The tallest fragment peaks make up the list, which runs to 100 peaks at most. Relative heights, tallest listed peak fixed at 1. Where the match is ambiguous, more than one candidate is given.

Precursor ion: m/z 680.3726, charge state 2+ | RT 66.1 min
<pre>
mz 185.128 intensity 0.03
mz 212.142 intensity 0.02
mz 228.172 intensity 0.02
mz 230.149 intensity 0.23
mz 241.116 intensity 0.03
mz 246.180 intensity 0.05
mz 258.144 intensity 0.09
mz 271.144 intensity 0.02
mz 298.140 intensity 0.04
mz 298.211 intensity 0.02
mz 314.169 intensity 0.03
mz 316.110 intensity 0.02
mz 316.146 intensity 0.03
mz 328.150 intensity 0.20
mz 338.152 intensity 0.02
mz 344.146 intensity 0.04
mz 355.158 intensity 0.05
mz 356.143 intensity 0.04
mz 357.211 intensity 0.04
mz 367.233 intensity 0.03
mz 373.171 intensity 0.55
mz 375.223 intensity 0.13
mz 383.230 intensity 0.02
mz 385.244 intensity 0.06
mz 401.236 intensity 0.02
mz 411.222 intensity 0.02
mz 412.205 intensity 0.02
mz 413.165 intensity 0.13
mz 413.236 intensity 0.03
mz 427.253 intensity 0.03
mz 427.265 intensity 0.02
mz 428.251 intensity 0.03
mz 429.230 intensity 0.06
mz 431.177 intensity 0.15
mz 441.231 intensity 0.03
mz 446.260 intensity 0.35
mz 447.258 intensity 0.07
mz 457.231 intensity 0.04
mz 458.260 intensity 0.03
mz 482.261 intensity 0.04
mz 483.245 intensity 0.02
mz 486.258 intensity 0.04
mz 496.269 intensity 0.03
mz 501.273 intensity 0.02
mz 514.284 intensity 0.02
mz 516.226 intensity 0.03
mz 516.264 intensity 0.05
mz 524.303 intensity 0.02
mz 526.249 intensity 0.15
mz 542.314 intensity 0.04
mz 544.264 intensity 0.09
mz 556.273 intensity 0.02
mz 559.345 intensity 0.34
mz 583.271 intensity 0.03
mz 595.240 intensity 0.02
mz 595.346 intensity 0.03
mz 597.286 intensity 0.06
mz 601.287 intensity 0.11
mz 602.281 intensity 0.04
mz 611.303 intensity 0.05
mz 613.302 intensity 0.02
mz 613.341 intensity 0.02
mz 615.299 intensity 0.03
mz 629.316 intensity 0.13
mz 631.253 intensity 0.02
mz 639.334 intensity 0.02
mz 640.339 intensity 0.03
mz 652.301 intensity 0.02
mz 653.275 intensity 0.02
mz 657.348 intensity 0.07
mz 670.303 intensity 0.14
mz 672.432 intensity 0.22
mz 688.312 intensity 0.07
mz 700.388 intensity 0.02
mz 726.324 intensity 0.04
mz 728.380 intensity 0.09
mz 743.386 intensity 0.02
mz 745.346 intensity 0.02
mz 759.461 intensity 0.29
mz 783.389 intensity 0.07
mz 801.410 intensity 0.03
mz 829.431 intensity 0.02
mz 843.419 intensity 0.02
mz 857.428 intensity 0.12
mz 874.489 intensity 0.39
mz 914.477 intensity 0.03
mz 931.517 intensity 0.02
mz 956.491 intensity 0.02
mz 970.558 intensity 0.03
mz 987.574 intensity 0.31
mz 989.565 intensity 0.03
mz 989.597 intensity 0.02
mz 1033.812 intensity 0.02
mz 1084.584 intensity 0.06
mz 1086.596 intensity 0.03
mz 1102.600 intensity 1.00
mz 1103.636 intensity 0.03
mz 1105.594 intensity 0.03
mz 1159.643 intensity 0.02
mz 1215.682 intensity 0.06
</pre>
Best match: (+57.02)-SLDLDSIIAEVK [fair]
Neutral mass: 1358.731 Da
Explained peaks: 246.180 y2, 375.223 y3, 446.260 y4, 559.345 y5, 672.432 y6, 759.461 y7, 874.489 y8, 987.574 y9, 1102.600 y10, 1215.682 y11, 258.144 b2, 373.171 b3, 486.258 b4, 601.287 b5, 688.312 b6, 914.477 b8, 228.172 y2-H2O, 357.211 y3-H2O, 428.251 y4-H2O, 429.230 y4-NH3, 542.314 y5-NH3, 970.558 y9-NH3, 1084.584 y10-H2O, 355.158 b3-H2O, 583.271 b5-H2O, 670.303 b6-H2O, 783.389 b7-H2O, 230.149 a2, 458.260 a4, 185.128 internal IA, 298.211 internal IIA, 314.169 internal IAE, 344.146 internal DLD, 385.244 internal SIIA, 427.253 internal IIAE, 431.177 internal DLDS, 457.231 internal LDLD

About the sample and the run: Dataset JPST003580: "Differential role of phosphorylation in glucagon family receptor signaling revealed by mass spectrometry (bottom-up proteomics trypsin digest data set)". The sample material stems from Homo sapiens. Sample details: strain: FreeStyle 293-F; material: cells; treatment: vehicle (DMSO); time: 10 min. Peptides were produced with trypsin as the protease.